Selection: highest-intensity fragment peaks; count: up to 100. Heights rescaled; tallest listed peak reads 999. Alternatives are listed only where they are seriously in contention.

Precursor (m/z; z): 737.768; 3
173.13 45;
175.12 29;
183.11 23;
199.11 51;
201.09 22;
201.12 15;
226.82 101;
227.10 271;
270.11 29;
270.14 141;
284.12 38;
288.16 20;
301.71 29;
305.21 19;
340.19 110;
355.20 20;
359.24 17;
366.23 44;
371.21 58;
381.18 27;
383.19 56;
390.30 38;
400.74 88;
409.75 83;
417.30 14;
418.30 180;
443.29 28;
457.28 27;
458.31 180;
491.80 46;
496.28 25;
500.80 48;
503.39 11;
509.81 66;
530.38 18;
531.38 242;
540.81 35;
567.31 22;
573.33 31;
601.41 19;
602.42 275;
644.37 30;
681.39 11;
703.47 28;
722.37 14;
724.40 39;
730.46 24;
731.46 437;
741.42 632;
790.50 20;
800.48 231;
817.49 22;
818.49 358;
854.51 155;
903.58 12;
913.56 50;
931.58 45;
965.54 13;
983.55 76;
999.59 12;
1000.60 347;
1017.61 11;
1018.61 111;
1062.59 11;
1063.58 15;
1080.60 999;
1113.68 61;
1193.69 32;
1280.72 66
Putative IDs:
1) (+304.21)-IIAESISLPEIPADVLAR	high
Elemental formula: C94[13C]7H172N22[15N]2O30; Share of listed intensity explained: 88%; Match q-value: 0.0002; Order taken from the database: L16-A17
Annotated peaks: {"internal-SI-CO": 173.13, "y1": 175.12, "internal-SI-H2O": 183.11, "internal-PE-CO": 199.11, "internal-AE": 201.09, "internal-SI": 201.12, "internal-PE": 227.10, "internal-SIS-H2O": 270.14, "internal-PAD": 284.12, "internal-SIS": 288.16, "cleaved tag": 305.21, "internal-LPE": 340.19, "y3": 359.24, "y7++": 371.21, "internal-PADV": 383.19, "a1": 390.30, "b1": 418.30, "y4": 458.31, "internal-PADVL": 496.28, "a2": 503.39, "b2": 531.38, "y10++": 540.81, "internal-PADVLA": 567.31, "y5": 573.33, "b3": 602.42, "y6": 644.37, "a4": 703.47, "y7-NH3": 724.40, "b4": 731.46, "y7": 741.42, "a5": 790.50, "b5-H2O": 800.48, "b5": 818.49, "y8": 854.51, "a6": 903.58, "b6-H2O": 913.56, "b6": 931.58, "y9-H2O": 965.54, "y9": 983.55, "b7-H2O": 1000.60, "b7": 1018.61, "y10-H2O": 1062.59, "y10-NH3": 1063.58, "y10": 1080.60, "b8-H2O": 1113.68, "y11": 1193.69, "y12": 1280.72}

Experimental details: Proteins were subjected to digestion with trypsin. Note that the instrument was Orbitrap Fusion Lumos.